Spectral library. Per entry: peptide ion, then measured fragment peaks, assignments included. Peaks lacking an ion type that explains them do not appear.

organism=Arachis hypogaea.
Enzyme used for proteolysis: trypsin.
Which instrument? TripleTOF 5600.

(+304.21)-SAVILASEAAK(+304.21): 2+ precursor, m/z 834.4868
392.2405 ... 4 b1
435.2860 ... 1 a2
445.2758 ... 3 b2-H2O
451.3196 ... 4 y1
463.2762 ... 6 b2
522.3486 ... 3 y2
534.3685 ... 2 a3
545.3074 ... 2 y8-NH3^2+
562.3426 ... 12 b3
593.3906 ... 3 y3
675.4473 ... 4 b4
722.4195 ... 1 y4
788.5436 ... 4 b5
809.4847 ... 4 y5
859.5521 ... 4 b6
880.5159 ... 2 y6
946.6189 ... 1 b7
993.5870 ... 3 y7
1057.6123 ... 2 b8-H2O
1075.6160 ... 2 b8
1106.6708 ... 2 y8
1128.6637 ... 1 b9-H2O
1146.6481 ... 1 b9
1205.7440 ... 1 y9
1217.6881 ... 4 b10
1276.7881 ... 2 y10
1668.0000 ... 100 parent
Reliability: confident, 99%

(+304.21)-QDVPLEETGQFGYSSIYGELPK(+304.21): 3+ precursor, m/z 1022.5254
305.2164 ... 15 cleaved tag
340.1875 ... 10 int PLE
350.1374 ... 16 int YGE
368.1592 ... 10 int FGY
416.1708 ... 10 int ETGQ
433.2725 ... 43 b1
451.2191 ... 12 int YSSI
451.3239 ... 24 y1
548.2962 ... 78 b2
548.3651 ... 73 y2
619.3892 ... 23 a3
629.3511 ... 10 b3-H2O
647.3580 ... 100 b3
661.4548 ... 13 y3
744.4271 ... 15 b4
790.4940 ... 23 y4
829.5043 ... 18 y5-H2O
847.4991 ... 34 y5
857.5145 ... 14 b5
986.5303 ... 26 b6
992.5638 ... 11 y6-H2O
1010.5690 ... 26 y6
1105.6348 ... 12 y7-H2O
1115.5691 ... 27 b7
1216.6234 ... 17 b8
1273.6626 ... 12 b9
1401.7440 ... 20 b10
Reliability: confident, 99%

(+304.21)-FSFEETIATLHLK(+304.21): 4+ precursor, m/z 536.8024
102.0535 ... 11 immonium E
110.0710 ... 76 immonium H
305.2077 ... 40 cleaved tag
351.2301 ... 34 y3^2+
352.1999 ... 15 int TLH
424.2863 ... 27 a1
433.2982 ... 27 y1-H2O
451.3144 ... 87 y1
452.2763 ... 100 b1
511.3081 ... 17 a2
521.2949 ... 81 b2-H2O
539.3038 ... 57 b2
564.4010 ... 55 y2
658.3817 ... 18 a3
668.3631 ... 18 b3-H2O
686.3785 ... 39 b3
701.4468 ... 55 y3
814.5435 ... 15 y4
815.4115 ... 24 b4
944.4631 ... 22 b5
986.6241 ... 18 y6
Reliability: confident, 99%

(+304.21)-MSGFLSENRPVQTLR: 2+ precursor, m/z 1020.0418
175.1204 ... 78 y1
389.2413 ... 23 y3
408.2670 ... 27 a1
436.2597 ... 27 b1
523.2736 ... 23 b2
580.3198 ... 32 b3
713.4369 ... 80 y6
983.5874 ... 55 y8
1011.5401 ... 100 parent-NH3^2+
1326.6522 ... 36 b9
Reliability: confident, 99%